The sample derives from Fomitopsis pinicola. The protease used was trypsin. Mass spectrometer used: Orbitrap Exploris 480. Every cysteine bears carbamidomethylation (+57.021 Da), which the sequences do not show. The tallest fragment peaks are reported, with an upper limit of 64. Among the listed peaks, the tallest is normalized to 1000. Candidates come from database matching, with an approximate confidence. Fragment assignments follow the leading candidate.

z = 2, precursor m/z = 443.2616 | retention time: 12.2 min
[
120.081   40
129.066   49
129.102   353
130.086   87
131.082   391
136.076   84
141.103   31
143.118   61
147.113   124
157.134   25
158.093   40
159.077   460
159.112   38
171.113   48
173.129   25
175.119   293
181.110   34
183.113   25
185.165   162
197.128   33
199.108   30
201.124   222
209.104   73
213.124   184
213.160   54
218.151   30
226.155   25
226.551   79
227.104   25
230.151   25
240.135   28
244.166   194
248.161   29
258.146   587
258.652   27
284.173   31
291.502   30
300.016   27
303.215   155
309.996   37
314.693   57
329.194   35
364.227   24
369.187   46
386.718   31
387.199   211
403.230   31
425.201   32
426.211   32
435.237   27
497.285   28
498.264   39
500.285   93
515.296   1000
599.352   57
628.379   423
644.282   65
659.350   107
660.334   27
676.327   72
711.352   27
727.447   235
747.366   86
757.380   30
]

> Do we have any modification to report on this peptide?
No reportable modification.

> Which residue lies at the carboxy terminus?
The residue is lysine (K).

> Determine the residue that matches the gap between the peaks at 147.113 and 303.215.
The distance between the peaks is 156.102, which fits the residue mass of arginine (R), 156.101.

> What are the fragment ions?
y1 +K	147.113
y2 +R	303.215
y4 +PD	515.296
y5 +L	628.379
y5^2+	314.693
y6 +V	727.447
y6^2+	364.227
b2 +SA	159.077
b3 +V	258.146
y1-H2O	129.102
y1-NH3	130.086
y4-H2O	497.285
y4-NH3	498.264
b3-H2O	240.135
a2	131.082
a3	230.151
internal AV-CO	143.118
internal AV	171.113
internal VL-CO	185.165
internal VL	213.160
internal PDR	369.187

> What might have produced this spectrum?
SAVLPDRK, 99%

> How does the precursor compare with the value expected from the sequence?
m/z (calc) = 443.2613; error = +0.8 ppm.

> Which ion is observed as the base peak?
m/z 515.296 = y4; the last 4 residues (PDRK), charge 1+.

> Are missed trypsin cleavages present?
Yes, 1; the enzyme did not cut after R7.